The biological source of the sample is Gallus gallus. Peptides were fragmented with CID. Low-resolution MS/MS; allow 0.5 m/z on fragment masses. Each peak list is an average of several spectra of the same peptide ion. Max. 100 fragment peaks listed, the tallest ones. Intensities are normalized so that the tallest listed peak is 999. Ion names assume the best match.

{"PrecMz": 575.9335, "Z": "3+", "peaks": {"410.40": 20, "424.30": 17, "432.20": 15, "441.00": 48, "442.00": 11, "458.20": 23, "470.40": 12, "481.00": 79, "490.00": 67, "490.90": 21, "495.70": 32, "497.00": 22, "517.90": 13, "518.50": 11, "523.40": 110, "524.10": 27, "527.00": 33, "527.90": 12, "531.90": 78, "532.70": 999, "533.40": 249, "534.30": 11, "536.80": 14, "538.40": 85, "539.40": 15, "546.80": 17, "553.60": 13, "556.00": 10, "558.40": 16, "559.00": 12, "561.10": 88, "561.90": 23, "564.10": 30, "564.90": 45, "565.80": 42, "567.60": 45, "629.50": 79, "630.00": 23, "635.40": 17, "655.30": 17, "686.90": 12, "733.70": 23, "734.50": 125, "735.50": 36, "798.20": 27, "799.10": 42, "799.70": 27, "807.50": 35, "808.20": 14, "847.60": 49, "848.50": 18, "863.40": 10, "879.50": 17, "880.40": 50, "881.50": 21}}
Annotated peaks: 532.70 (y10++), 629.50 (y12++ +PP), 799.70 (y15++ +ENP), 847.60 (b8+), 533.40 (y4-NH3+), 523.40 (y10-H2O++), 538.40 (a5+), 534.30 (y4-NH3+ isotope), 848.50 (b8+ isotope)
Matches:
1. QENPPPSPGSQGM(ox)LDR - 0.80